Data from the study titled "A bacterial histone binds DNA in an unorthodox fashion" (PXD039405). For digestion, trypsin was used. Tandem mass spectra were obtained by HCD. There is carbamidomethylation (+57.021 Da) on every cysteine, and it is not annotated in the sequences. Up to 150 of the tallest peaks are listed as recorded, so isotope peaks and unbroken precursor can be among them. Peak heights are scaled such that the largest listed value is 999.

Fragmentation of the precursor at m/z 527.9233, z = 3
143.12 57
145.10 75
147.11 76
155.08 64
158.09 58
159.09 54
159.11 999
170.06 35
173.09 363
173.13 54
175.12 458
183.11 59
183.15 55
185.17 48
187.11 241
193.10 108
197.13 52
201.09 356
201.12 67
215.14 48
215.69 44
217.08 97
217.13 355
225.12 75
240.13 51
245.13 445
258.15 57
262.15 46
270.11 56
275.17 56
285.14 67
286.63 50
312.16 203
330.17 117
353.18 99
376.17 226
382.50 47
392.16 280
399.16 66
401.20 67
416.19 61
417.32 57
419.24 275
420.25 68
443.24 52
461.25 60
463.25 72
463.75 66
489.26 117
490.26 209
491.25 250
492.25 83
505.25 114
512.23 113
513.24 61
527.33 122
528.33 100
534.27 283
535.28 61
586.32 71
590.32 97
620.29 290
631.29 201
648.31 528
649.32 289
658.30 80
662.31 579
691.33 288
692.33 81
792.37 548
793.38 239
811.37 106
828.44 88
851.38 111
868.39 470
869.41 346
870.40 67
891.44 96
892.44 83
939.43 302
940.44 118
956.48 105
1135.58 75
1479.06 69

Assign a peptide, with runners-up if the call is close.
#1 AELSELAGYNDMIR, confident

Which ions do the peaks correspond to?
158.09 -> y1-NH3; 173.09 -> a2; 175.12 -> y1; 201.09 -> b2; 312.16 -> internal-ELS-H2O; 330.17 -> internal-ELS; 401.20 -> b4; 419.24 -> y3; 420.25 -> y3 13C; 512.23 -> b5-H2O; 513.24 -> b5-H2O 13C; 534.27 -> y4; 535.28 -> y4 13C; 631.29 -> y5-NH3; 648.31 -> y5; 649.32 -> y5 13C; 691.33 -> y12++; 811.37 -> y6; 851.38 -> y7-NH3; 868.39 -> y7; 939.43 -> y8; 940.44 -> y8 13C

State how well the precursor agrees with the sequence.
The deviation from the calculated m/z of 527.9241 is -1.5 ppm.

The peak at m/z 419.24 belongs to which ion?
The peak at m/z 419.24 is the ion y3, which here means the last 3 residues (MIR), charge 1+.

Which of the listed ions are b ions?
b2 and b4.

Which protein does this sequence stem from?
Phosphoglucosamine mutase (glmM, Q6MLS4, Bdellovibrio bacteriovorus), residues 393 to 406.